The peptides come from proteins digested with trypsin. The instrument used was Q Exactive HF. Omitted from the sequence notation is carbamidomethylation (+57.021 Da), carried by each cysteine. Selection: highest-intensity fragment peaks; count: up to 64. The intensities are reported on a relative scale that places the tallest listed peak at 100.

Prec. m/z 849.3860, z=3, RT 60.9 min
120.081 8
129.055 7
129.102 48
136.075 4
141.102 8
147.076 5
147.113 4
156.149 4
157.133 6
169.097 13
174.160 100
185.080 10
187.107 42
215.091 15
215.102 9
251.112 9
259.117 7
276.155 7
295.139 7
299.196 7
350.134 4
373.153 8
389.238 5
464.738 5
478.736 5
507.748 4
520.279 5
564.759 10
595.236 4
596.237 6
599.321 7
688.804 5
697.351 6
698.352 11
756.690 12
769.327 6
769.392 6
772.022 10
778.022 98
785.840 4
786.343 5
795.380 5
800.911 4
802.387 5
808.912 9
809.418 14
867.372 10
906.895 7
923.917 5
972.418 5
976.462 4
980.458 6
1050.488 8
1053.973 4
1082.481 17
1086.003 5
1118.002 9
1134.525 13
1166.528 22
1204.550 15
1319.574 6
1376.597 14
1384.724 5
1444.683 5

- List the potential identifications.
  DVPAGM(ox)LLYGHGDGGGGPTEEMIEK, probability 0.99

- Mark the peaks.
  129.102 -> y1-H2O, 136.075 -> Imm-Y, 147.113 -> y1, 187.107 -> a2, 215.102 -> b2, 276.155 -> y2, 373.153 -> internal PAGM(ox), 389.238 -> y3, 520.279 -> y4, 599.321 -> internal PAGM(ox)LL, 688.804 -> y14 2+, 778.022 -> y23 3+, 867.372 -> y17 2+, 923.917 -> y18 2+, 980.458 -> y19 2+, 1050.488 -> y21-CH4SO 2+, 1053.973 -> y20 2+, 1082.481 -> y21 2+, 1086.003 -> y22-CH4SO 2+, 1118.002 -> y22 2+, 1134.525 -> y23-CH4SO 2+, 1166.528 -> y23 2+, 1204.550 -> y12, 1319.574 -> y13, 1376.597 -> y14